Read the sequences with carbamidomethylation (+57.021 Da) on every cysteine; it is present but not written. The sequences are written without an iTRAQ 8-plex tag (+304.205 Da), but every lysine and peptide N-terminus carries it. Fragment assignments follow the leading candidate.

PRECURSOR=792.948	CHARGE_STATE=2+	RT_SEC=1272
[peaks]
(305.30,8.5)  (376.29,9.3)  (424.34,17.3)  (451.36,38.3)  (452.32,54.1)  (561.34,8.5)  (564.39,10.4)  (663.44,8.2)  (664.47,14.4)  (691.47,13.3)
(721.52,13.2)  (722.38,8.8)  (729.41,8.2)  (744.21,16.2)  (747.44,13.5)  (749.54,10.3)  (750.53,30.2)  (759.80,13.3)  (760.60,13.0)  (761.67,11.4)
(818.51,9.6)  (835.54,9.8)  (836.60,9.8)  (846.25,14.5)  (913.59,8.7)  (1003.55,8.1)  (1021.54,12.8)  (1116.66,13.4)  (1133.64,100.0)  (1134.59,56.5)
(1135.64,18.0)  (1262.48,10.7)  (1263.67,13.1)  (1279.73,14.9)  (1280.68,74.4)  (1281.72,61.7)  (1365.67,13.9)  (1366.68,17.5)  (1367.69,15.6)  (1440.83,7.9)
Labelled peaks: 376.29 [b1]; 451.36 [y1]; 561.34 [b3]; 564.39 [y2]; 663.44 [y3]; 721.52 [b4]; 750.53 [y4]; 835.54 [b5]; 1003.55 [b7-H2O]; 1021.54 [b7]; 1116.66 [b8-H2O]
Peptide: ANACNSVIK
Est. probability: 0.99
Modifications: only the fixed ones | Monoisotopic mass: 1583.8915 Da | Explained intensity: 20% | Bond coverage: 7 of 8 | Measured neutral mass: 1583.881 Da | Residues whose order the peaks leave open: N2-A3

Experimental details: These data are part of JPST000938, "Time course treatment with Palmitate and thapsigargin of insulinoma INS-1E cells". The sample was taken from Rattus rattus. The sample: material: INS-1E insulinoma cells; strain: INS-1E. Protease for the digest: trypsin. The peptide ions were fragmented by CID; the mass spectrometer was LTQ Orbitrap Velos. Low-resolution MS/MS; allow 0.5 m/z on fragment masses.